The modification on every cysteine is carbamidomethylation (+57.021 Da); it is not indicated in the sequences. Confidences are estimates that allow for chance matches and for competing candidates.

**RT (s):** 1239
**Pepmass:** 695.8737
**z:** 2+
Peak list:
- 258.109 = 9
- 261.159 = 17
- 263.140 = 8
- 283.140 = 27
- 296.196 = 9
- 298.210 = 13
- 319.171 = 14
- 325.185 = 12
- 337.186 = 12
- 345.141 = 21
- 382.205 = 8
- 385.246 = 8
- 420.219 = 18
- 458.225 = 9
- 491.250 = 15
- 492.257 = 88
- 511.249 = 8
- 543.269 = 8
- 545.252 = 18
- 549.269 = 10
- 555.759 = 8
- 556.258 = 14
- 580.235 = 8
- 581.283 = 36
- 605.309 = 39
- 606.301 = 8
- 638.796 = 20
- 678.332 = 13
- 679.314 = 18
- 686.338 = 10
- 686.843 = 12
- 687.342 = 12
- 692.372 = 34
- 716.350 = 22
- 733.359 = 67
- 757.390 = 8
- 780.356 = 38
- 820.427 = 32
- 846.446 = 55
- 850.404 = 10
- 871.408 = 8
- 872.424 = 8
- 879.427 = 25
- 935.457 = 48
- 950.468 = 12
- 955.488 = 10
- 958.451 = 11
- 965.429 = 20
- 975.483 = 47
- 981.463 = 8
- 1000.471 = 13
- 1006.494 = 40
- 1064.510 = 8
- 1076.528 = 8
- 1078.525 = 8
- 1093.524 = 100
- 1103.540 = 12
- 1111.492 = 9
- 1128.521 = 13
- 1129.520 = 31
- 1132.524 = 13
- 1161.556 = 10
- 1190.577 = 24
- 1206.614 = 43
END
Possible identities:
#1 AIISADQSLPYGR: highly likely
Modified residues: none
Formula: C61H99N17O20
Monoisotopic mass: 1389.7252 Da
Error: +5.5 ppm
Bond coverage: 7 of 12
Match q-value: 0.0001
Measured neutral mass: 1389.733 Da
Fragment ions: 492.26 y4+, 692.37 y6+, 820.43 y7+, 935.46 y8+, 1006.49 y9+, 1093.52 y10+, 1206.61 y11+, 298.21 b3+, 385.25 b4+
Another precursor seems to contribute: SLSQEIQNATSGR, 2+, precursor 695.85. Ions: 319.17 y3+, 420.22 y4+, 545.25 b5+, 733.36 y7+, 846.45 y8+, 975.48 y9+, 1103.54 y10+, 1190.58 y11+

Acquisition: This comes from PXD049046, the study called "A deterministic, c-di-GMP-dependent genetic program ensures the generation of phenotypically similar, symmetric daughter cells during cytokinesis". The sample was prepared from Myxococcus xanthus. Cells with biotin 100 µM and cephalexin 35 µg/ml for 4 h; RIPA lysis, streptavidin bead enrichment, on-bead trypsin digest, C18 desalting; nanoLC C18 40 min gradient, Orbitrap Exploris 480, data-dependent acquisition. The sample: material: cells; treatment: biotin 100 µM and cephalexin 35 µg/ml; time: 4 h; medium: 1% CTT liquid medium; extract: streptavidin enrichment of biotinylated proteins, on-bead tryptic digest. The sample was digested using trypsin. For these measurements the instrument was Orbitrap Exploris 480 and fragmentation was done by HCD.